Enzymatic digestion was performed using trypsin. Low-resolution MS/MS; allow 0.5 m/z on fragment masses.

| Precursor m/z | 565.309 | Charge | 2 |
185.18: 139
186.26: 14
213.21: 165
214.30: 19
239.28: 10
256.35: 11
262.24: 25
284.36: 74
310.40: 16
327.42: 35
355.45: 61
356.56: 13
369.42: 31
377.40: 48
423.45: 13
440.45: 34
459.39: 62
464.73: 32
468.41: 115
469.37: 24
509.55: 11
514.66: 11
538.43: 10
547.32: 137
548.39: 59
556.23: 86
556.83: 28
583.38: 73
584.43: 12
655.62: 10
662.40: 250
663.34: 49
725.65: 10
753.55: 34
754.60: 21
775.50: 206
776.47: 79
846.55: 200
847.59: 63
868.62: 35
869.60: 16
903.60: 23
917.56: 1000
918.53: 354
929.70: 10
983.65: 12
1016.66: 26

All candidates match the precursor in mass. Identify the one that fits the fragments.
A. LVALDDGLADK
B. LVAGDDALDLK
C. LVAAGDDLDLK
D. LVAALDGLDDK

D - LVAALDGLDDK. Count of matched b and y ions: 10 for A, 8 for B, 10 for C and 18 for D.

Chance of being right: 0.99
Annotated peaks: {"185.18": "a2", "213.21": "b2", "262.24": "y2", "284.36": "b3", "327.42": "a4", "355.45": "b4", "356.56": "b4 isotope", "377.40": "y3", "440.45": "a5", "459.39": "y9^2+", "468.41": "b5", "469.37": "b5 isotope", "547.32": "y5", "548.39": "y5 isotope", "556.23": "precursor-18^2+", "583.38": "b6", "584.43": "b6 isotope", "662.40": "y6", "663.34": "y6 isotope", "753.55": "b8", "754.60": "b8 isotope", "775.50": "y7", "776.47": "y7 isotope", "846.55": "y8", "847.59": "y8 isotope", "868.62": "b9", "869.60": "b9 isotope", "917.56": "y9", "918.53": "y9 isotope", "1016.66": "y10"}